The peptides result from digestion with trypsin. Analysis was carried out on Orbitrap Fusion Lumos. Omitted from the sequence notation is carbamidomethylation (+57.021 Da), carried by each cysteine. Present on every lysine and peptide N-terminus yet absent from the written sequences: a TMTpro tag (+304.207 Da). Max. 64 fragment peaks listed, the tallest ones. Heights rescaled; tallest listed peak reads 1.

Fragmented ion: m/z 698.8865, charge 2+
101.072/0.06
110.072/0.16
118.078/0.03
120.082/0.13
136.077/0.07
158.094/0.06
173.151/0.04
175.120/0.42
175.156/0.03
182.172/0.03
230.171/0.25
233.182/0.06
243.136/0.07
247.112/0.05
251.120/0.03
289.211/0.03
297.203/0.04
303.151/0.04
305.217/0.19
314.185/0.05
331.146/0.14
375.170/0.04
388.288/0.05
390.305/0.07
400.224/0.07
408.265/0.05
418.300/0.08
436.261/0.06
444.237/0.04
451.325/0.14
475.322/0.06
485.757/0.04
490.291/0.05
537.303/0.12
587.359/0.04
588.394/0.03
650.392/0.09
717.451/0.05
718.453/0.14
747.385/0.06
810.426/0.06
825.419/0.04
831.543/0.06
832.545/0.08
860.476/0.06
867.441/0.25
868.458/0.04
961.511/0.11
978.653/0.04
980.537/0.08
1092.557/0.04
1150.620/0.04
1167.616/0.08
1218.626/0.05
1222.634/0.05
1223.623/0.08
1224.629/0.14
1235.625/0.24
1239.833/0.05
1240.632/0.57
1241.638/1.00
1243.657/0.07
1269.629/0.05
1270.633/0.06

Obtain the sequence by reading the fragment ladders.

The neutral mass calculated from the precursor m/z 698.8865 and charge 2+ is 1395.758 Da.

The y ladder begins at 19.018 (water plus a proton) and is read from the C-terminus:
y1 175.120: +156.102 = R
y(n) 587.359: +412.239 = residues not identified by this step
y(n) 747.385: +160.026 = C(+57.02)
y(n) 860.476: +113.091 = L/I
y(n) 961.511: +101.035 = T
Subtracting the last y ion from MH+: 435.25 = M with the terminal +304.21

b series from the N-terminal end, starting value H+ (1.007):
b1 436.261: +435.254 = M with the terminal +304.21
b2 537.303: +101.042 = T
b3 650.392: +113.089 = L/I
b4 810.426: +160.034 = C(+57.02)
b5 867.441: +57.015 = G
b6 980.537: +113.096 = L/I
From the final b ion to the whole peptide (MH+ minus water): 398.22 = residues not identified by this step

Given the precursor mass, the b ion at 980.537 and the y ion at 175.120 break bonds that are 242.12 apart: tentatively E + L/I, or N + Q, order unknown

Sequence with mass gaps: MTLCGL<242.12>R. Any L could be I.

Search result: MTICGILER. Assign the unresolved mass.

LE accounts for the 242.12 gap (calc. 242.127).
Peptide mass: 1395.754 Da (calculated).

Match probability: 0.99
Peaks accounted for: 175.120 -> y1, 587.359 -> y5, 747.385 -> y6, 860.476 -> y7, 961.511 -> y8, 436.261 -> b1, 537.303 -> b2, 650.392 -> b3, 810.426 -> b4, 867.441 -> b5, 980.537 -> b6, 1222.634 -> b8, 158.094 -> y1-NH3, 400.224 -> y3-NH3, 408.265 -> a1, 331.146 -> internal ICG, 375.170 -> internal TIC, 305.217 -> cleaved tag